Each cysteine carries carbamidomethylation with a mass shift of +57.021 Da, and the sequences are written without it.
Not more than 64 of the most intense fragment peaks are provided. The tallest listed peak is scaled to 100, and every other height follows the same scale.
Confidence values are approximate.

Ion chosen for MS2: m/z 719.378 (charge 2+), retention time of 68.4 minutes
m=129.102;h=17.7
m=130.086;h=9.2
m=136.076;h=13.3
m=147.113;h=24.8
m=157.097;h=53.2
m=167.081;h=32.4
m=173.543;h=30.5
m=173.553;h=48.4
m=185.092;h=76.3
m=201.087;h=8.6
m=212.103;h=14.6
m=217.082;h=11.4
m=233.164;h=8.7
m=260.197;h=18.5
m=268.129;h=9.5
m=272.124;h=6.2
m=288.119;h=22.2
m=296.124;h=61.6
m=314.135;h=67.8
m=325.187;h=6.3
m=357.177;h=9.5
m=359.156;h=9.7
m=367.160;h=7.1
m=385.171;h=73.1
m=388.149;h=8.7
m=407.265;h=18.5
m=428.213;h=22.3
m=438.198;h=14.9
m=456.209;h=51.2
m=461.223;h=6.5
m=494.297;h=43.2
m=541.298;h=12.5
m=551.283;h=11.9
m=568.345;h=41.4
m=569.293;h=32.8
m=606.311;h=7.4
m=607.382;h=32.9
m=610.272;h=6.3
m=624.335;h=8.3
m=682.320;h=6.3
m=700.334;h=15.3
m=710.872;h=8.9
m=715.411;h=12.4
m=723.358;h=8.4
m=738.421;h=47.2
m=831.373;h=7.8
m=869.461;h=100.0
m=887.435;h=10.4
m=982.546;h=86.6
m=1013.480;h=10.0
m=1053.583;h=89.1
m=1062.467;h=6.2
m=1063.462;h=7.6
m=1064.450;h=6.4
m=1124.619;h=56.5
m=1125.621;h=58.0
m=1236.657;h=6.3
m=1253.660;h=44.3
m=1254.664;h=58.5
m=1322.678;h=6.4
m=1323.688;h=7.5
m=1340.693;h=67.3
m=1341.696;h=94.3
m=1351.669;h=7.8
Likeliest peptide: PSEAALMMLSFIK
Conf.: 0.99
Intensity explained: 84%
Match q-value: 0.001
Protein's organism: Mus musculus
Measured neutral mass: 1436.741 Da
Residues the ladder does not order: none
Marked peaks: 147.113 = y1, 260.197 = y2, 407.265 = y3, 494.297 = y4, 607.382 = y5, 738.421 = y6, 869.461 = y7, 982.546 = y8, 1053.583 = y9, 1124.619 = y10, 1253.660 = y11, 1340.693 = y12, 185.092 = b2, 314.135 = b3, 385.171 = b4, 456.209 = b5, 569.293 = b6, 700.334 = b7, 831.373 = b8, 129.102 = y1-H2O, 130.086 = y1-NH3, 1322.678 = y12-H2O, 167.081 = b2-H2O, 296.124 = b3-H2O, 367.160 = b4-H2O, 438.198 = b5-H2O, 551.283 = b6-H2O, 682.320 = b7-H2O, 1013.480 = b10-H2O, 157.097 = a2, 357.177 = a4, 428.213 = a5, 541.298 = a6, 201.087 = internal EA, 217.082 = internal SE, 272.124 = internal EAA, 288.119 = internal SEA, 359.156 = internal SEAA, 1125.621 = y10 M+1, 1254.664 = y11 M+1, 1323.688 = y12-H2O M+1, 1341.696 = y12 M+1

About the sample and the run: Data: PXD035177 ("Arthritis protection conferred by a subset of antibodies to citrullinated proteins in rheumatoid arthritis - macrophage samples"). Species sampled: Mus musculus. The study tests whether monoclonal anti-citrullinated protein antibodies from rheumatoid arthritis patients are pathogenic or protective in mouse arthritis models. For this dataset, proteins from LPS-stimulated mouse macrophages were immunoprecipitated with biotinylated monoclonal antibodies (E4, the L2 antibody and the E4 mutant) to compare which proteins each antibody binds. Sample conditions: material: macrophage protein extract; treatment: LPS stimulation overnight; dose: 500 ng/ml LPS; extract: immunoprecipitation with biotinylated monoclonal antibody. The protease here was trypsin. Instrument = Orbitrap Fusion Lumos; fragmentation = HCD.